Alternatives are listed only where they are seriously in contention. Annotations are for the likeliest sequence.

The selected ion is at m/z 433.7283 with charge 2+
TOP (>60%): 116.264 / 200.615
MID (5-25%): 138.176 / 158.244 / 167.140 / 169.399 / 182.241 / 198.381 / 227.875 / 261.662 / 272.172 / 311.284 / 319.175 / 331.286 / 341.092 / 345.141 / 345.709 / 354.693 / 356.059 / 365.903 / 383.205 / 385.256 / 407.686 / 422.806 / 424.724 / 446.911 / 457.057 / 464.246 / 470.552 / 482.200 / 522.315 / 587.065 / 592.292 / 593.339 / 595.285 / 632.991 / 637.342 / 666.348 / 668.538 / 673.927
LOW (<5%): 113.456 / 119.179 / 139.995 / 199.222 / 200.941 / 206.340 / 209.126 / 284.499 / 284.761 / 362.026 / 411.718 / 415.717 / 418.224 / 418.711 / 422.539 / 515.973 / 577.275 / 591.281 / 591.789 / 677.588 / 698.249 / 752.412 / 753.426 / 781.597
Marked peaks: 272.172 (y2), 522.315 (y4), 383.205 (y7²⁺), 385.256 (y3), 261.662 (y4²⁺), 595.285 (b6), 424.724 (precursor-H2O²⁺), 637.342 (y5), 354.693 (y6²⁺), 319.175 (y5²⁺), 345.141 (b4), 482.200 (b5), 577.275 (b6-H2O)
Match: TGADHLPR
ID confidence: 0.99
Modified residues: none
Elemental formula: C36H59N13O12
Calculated monoisotopic mass: 865.4406 Da
Intensity explained: 23%
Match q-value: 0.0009
Protein: Vitellogenin domain-containing protein (101743290, A0A8R2M810)
Residues the ladder does not order: P7-R8

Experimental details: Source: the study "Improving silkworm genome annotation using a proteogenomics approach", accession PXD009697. The specimen is from Bombyx mori. Cleavage enzyme: trypsin. Acquired on LTQ Orbitrap.